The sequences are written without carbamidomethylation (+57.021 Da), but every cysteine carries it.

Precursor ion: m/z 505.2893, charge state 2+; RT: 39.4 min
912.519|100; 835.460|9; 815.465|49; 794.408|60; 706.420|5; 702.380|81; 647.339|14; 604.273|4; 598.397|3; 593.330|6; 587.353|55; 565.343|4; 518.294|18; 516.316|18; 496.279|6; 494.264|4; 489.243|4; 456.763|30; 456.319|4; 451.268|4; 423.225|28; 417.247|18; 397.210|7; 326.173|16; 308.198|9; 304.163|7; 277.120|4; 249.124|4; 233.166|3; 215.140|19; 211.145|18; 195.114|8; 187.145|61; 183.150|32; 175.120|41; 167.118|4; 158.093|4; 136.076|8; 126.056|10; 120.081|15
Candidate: PPLDAVLER (0.99)
Mods: none
Intensity explained: 70%
Protein: ATP-dependent (S)-NAD(P)H-hydrate dehydratase (NAXD, Q8IW45)
Species: Homo sapiens
Measured neutral mass: 1008.564 Da
Marked peaks:
y1-NH3: 158.093
a2: 167.118
y1: 175.120
int. PL-CO: 183.150
b2: 195.114
int. PL: 211.145
y2: 304.163
b3: 308.198
int. PLD: 326.173
int. PLDA: 397.210
y3: 417.247
b4: 423.225
y8++: 456.763
b5: 494.264
parent-H2O++: 496.279
y4: 516.316
y5: 587.353
b6: 593.330
y6: 702.380
b7: 706.420
y7: 815.465
b8: 835.460
y8: 912.519

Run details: The sample originates from Homo sapiens. These are HCD spectra.